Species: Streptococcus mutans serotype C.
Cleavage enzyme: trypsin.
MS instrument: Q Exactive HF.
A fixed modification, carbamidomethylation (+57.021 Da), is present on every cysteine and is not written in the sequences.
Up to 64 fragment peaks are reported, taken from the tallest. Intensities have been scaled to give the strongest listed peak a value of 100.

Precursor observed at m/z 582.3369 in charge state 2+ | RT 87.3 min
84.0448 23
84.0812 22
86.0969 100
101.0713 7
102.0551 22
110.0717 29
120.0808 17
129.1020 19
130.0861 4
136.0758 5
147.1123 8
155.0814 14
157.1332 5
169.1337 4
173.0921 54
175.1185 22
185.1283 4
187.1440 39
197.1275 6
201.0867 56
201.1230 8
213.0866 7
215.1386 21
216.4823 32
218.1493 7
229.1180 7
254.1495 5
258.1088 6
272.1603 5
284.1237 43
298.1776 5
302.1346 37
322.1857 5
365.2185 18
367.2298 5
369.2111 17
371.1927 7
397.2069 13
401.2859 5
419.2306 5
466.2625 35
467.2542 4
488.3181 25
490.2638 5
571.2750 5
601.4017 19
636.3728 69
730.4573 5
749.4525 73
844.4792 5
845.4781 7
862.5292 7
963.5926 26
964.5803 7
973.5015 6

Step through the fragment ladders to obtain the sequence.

Given a precursor m/z of 582.3369 and a charge of 2+, the neutral mass equals 1162.659 Da.

Start at 19.018 (water plus a proton) and follow the y series from the C-terminus:
y1 147.1123: +128.0945 = K
y2 218.1493: +71.0370 = A
y3 365.2185: +147.0692 = F
y4 466.2625: +101.0440 = T
y6 636.3728: +170.1103 = a gap consistent with A + V, or G + L/I
y7 749.4525: +113.0797 = L/I
y8 862.5292: +113.0767 = L/I
y9 963.5926: +101.0634 = T
Interval from the last y ion to the full peptide (MH+): 200.07 = a gap consistent with A + E

The b-ion series, read from the N-terminus, with a start of 1.007 (one proton):
b2 201.0867: +200.0794 = a gap consistent with A + E
b3 302.1346: +101.0479 = T

So far the sequence reads <gap 200.0794>TLL<gap 170.1103>TFAK, with masses in place of the unread parts. L = Leu or Ile.

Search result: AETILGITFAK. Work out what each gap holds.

- AE: calculated 200.080, observed 200.0794
- GI: calculated 170.106, observed 170.1103
Whole peptide: calculated 1162.660 Da, measured 1162.659.

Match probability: 99%
Peak assignments:
E-H2O immonium: 84.0448
K-NH3 immonium: 84.0812
L/I immonium: 86.0969
E immonium: 102.0551
F immonium: 120.0808
y1-H2O: 129.1020
y1-NH3: 130.0861
y1: 147.1123
a2: 173.0921
internal-TI-CO: 187.1440
internal-TI-H2O: 197.1275
b2: 201.0867
y2-NH3: 201.1230
internal-TI: 215.1386
y2: 218.1493
internal-GIT-H2O: 254.1495
internal-GIT: 272.1603
b3-H2O: 284.1237
b3: 302.1346
y3: 365.2185
b4-H2O: 397.2069
internal-GITF: 419.2306
y4: 466.2625
y6: 636.3728
y7: 749.4525
y8: 862.5292
y9: 963.5926
Probable second peptide in the scan: LDAALEASQNELSLIR (3+), giving y1 175.1185, b2 229.1180, b4 371.1927, y3 401.2859, y4 488.3181, y5 601.4017